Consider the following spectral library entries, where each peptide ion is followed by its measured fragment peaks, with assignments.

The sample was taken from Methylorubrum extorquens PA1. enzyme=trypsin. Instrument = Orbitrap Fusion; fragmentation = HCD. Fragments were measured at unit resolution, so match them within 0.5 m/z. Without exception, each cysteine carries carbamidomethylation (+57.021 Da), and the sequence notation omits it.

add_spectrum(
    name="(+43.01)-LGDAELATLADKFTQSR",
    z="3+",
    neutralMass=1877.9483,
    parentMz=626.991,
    mz=[129.1, 157.1, 286.1, 329.1, 344.9, 383.6, 397.0, 486.5, 513.4, 533.5, 583.9, 591.6, 606.6, 610.5, 616.4, 619.3, 620.3, 638.2, 666.9, 676.2, 677.1, 731.6, 740.7, 741.4, 766.6, 767.4, 776.3, 777.1, 804.5, 833.8, 853.3, 854.1, 862.3, 863.0, 881.5, 920.9, 952.6, 953.6, 1065.6, 1166.7],
    rel_int=[391, 185, 81, 91, 123, 75, 73, 95, 72, 152, 64, 86, 123, 80, 91, 396, 160, 105, 102, 529, 76, 67, 248, 71, 95, 62, 290, 71, 67, 154, 118, 75, 999, 194, 95, 72, 105, 77, 103, 93],
    assignment=["a1", "b1", "", "b3", "", "", "", "", "", "y9 2+", "y10 2+", "", "", "y11-H2O 2+", "", "y11 2+", "", "y5", "y12-H2O 2+", "y12 2+", "", "y13-H2O 2+", "y13 2+", "", "y6", "", "y14 2+", "", "", "y15 2+", "b16 2+ or y16-H2O 2+", "", "y16 2+", "", "y7", "", "y8", "y8 isotope", "y9", "y10"]
)
ID confidence: 0.85